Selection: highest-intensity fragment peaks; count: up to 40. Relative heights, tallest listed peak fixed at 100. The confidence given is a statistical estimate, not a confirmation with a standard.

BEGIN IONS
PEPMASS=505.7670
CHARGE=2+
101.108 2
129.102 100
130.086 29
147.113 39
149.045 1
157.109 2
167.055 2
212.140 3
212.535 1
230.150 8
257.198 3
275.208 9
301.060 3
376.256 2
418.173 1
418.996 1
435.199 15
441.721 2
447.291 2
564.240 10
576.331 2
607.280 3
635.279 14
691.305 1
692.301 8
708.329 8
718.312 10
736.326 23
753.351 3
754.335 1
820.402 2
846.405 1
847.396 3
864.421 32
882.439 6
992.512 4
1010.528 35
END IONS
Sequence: RYDEATKK (confidence 99%)
PTMs: none
Elemental formula: C43H71N13O15
Calculated monoisotopic mass: 1009.5193 Da
Backbone bonds with an ion: 5 of 7
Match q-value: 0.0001
From protein: Aspartyl/glutamyl-tRNA(Asn/Gln) amidotransferase subunit B (gatB, O30509)
Location: 248-255
Organism: Bacillus subtilis
Observed mass: 1009.519 Da
Residues whose order the peaks leave open: R1-D3
Explained peaks:
101.108: K immonium
129.102: y1-H2O
130.086: y1-NH3
147.113: y1
212.140: int. TK-H2O
230.150: int. TK
257.198: y2-H2O
275.208: y2
376.256: y3
418.173: b3-NH3
435.199: b3
447.291: y4
564.240: b4
576.331: y5
607.280: a5
635.279: b5
708.329: a6
718.312: b6-H2O
736.326: b6
846.405: b7-H2O
847.396: b7-NH3
864.421: b7
1010.528: p

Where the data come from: Sample organism: Bacillus subtilis subsp. subtilis str. 168. Sample conditions: strain: 168. Proteins were proteolysed with trypsin. Run on Q Exactive.